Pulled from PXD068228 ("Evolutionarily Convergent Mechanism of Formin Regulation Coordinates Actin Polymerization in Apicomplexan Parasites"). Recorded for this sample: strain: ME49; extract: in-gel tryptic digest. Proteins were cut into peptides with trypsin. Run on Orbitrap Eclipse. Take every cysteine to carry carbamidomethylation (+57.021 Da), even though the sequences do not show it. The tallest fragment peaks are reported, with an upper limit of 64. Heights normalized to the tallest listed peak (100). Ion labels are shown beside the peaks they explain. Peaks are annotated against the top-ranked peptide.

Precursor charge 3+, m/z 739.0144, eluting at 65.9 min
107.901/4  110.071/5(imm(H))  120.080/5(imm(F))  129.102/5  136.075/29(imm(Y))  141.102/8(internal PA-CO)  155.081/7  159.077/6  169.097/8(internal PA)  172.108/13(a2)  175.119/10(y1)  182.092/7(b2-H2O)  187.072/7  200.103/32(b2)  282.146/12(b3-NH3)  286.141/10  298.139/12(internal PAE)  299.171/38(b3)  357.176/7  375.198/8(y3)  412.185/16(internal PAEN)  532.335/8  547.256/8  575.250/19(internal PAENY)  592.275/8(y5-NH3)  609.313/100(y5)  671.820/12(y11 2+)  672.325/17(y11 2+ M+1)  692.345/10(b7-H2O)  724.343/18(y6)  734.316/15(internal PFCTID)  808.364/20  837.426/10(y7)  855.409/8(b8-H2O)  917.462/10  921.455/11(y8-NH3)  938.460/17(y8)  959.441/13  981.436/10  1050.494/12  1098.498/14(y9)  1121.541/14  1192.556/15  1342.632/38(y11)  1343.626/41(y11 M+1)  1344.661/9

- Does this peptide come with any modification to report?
  No, none to report.

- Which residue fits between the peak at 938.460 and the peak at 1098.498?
  The peaks are 160.038 apart, matching cysteine (C) with carbamidomethylation with residue mass 160.031.

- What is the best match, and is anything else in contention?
  QAVPAENYPFCTIDPHEAR
Certainty: confident, 99%

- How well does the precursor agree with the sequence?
  theoretical_mz=739.0127; error=+2.2 ppm.

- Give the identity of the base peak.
  Ion y5 is the peak at m/z 609.313: the last 5 residues (PHEAR), charge 1+.